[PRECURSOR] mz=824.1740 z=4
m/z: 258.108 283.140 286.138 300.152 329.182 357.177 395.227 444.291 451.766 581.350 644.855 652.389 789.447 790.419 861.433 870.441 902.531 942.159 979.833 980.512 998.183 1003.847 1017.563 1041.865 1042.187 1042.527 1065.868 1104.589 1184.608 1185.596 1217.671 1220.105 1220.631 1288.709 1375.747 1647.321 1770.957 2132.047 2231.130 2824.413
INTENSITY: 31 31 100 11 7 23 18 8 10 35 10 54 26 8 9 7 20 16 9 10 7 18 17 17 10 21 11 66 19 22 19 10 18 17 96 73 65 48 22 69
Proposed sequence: VADALTNAVAHVDDMPNALSALSDLHAHK(+27.99)LR
Match confidence: highly likely
Alternatives: none found
Modified residues: formylation on K29
Monoisotopic mass: 3292.6623 Da
Organism: Homo sapiens
Measured neutral mass: 3292.667 Da
Fragment matches:
y3 444.291
y4 581.350
y5 652.389
y6 789.447
y6^2 395.227
y7 902.531
y7^2 451.766
y8 1017.563
y9 1104.589
y10 1217.671
y11 1288.709
y11^2 644.855
y12 1375.747
y16 1770.957
y19 2132.047
y20 2231.130
y21^2 1184.608
y22^2 1220.105
y24^3 870.441
y26 2824.413
y27^3 979.833
y29^3 1041.865
b3 286.138
b4 357.177
a4 329.182
internal-ADA 258.108
internal-PNA 283.140
internal-DAL 300.152

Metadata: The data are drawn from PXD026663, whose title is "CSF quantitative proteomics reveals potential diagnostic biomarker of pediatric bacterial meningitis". Sample source (organism): Homo sapiens. Label-free proteomics of cerebrospinal fluid from children with bacterial meningitis, viral meningitis and non-infected hospital controls. The aim is to find proteins that distinguish bacterial meningitis from the other groups as diagnostic biomarkers. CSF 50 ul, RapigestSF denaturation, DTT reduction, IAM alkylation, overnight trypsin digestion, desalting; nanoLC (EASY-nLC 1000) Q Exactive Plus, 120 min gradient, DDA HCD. Protein cleavage by trypsin. Charge deconvolution was applied to those fragments whose charge was readable.